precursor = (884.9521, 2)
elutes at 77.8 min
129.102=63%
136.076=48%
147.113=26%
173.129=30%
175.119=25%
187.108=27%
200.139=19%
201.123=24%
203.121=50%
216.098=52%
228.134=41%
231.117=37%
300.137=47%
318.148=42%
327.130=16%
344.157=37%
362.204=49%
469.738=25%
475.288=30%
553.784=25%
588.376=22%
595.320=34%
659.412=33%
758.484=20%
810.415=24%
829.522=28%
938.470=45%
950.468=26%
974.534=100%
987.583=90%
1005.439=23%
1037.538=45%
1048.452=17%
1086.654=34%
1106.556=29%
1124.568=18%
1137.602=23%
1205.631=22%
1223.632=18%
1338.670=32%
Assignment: MVSISNYPLSAALTCAK
Assignment confidence: 90%
Mods: none; Explained intensity: 37%; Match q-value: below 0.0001; Taxon: Mus musculus; Measured neutral mass: 1767.890 Da; Residues whose order the peaks leave open: M1-V2, S5-N6, P8-A16
Annotated peaks: 129.102: y1-H2O, 136.076: Imm-Y, 147.113: y1, 200.139: y2-H2O, 201.123: y2-NH3, 203.121: a2, 231.117: b2, 300.137: b3-H2O, 318.148: b3, 974.534: y10, 1137.602: y11, 1338.670: y13
Probable co-eluting peptide: ALSSHVSQQVSVSQQVSAAVALLSQK, charge 3, m/z 884.82; its peaks: 362.204: y3, 475.288: y4, 588.376: y5, 595.320: b6, 659.412: y6, 810.415: b8, 938.470: b9, 987.583: y10, 1037.538: b10, 1086.654: y11, 1124.568: b11, 1223.632: b12

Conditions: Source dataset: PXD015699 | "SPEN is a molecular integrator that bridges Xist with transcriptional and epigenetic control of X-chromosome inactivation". The sample was taken from Mus musculus. Sample details: material: nuclear extract; extract: GFP-trap immunoprecipitate. Enzymatic digestion was performed using trypsin. Instrument = Q Exactive HF-X; fragmentation = HCD.